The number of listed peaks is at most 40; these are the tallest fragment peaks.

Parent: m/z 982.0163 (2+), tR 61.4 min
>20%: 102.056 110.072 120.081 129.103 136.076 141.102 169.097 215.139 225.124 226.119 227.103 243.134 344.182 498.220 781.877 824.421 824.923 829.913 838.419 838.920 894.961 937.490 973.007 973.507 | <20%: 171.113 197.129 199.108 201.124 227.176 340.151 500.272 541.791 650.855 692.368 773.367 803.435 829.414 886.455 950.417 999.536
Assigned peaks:
y16(2+): 803.435
b2 +EL: 243.134
b15(2+): 781.877
b16(2+) +I: 838.419
b17(2+) +L: 894.961
b2-18: 225.124
b3-18: 340.151
b5-18: 498.220
b15-17(2+): 773.367
b16-18(2+): 829.414
b16-17(2+): 829.913
b17-17(2+): 886.455
a1: 102.056
a2: 215.139
p-18(2+): 973.007
p-17(2+): 973.507
internal LG: 171.113
internal IL: 227.176
immonium F: 120.081
b16(2+) isotope: 838.920
Top candidate: ELDGTENKSKFGANAILGV
Probability: 0.90
Modified residues: none; Chemical formula: C85H139N23O30; Calculated monoisotopic mass: 1962.0058 Da; Error: +6.2 ppm; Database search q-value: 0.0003; Neutral mass: 1962.018 Da

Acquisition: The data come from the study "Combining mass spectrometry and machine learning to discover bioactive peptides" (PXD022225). Sample source (organism): Mus musculus. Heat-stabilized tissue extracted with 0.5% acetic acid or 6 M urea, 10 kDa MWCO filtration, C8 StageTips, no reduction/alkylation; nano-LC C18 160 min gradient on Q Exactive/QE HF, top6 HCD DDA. No protease digestion was performed before the peptides were measured. MS2 fragmentation method: HCD.